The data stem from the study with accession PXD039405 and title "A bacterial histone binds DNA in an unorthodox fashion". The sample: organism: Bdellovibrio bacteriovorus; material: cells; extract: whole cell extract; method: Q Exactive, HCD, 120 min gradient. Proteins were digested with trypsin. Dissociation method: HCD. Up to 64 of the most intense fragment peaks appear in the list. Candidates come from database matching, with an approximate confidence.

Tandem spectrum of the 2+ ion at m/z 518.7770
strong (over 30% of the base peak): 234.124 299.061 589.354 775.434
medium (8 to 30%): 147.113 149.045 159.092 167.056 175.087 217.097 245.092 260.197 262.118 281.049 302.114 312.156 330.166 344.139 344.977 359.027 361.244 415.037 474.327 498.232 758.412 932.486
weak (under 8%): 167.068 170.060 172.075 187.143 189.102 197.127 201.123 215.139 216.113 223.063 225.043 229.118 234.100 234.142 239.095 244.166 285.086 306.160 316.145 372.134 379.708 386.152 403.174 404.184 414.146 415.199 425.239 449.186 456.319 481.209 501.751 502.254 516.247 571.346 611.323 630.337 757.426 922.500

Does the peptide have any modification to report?
Negative.

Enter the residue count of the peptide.
Residue count: 8.

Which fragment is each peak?
y1 +K (147.113) | y2 +L (260.197) | y3 +T (361.244) | y4 +L (474.327) | y5 +D (589.354) | y6 +W (775.434) | y7 +F (922.500) | b2 +NF (262.118) | y4-H2O (456.319) | y5-H2O (571.346) | y6-H2O (757.426) | y6-NH3 (758.412) | y6-NH3 2+ (379.708) | b2-NH3 (245.092) | a2 (234.124) | internal LT-CO (187.143) | internal LT-H2O (197.127) | internal DL-CO (201.123) | internal LT (215.139) | internal DL (229.118) | internal WD (302.114) | internal DLT-H2O (312.156) | internal DLT (330.166) | internal WDL (415.199) | internal WDLT (516.247) | Imm-W (159.092)

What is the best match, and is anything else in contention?
1. NFWDLTLK, very strong

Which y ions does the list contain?
y1, y2, y3, y4, y5, y6 and y7.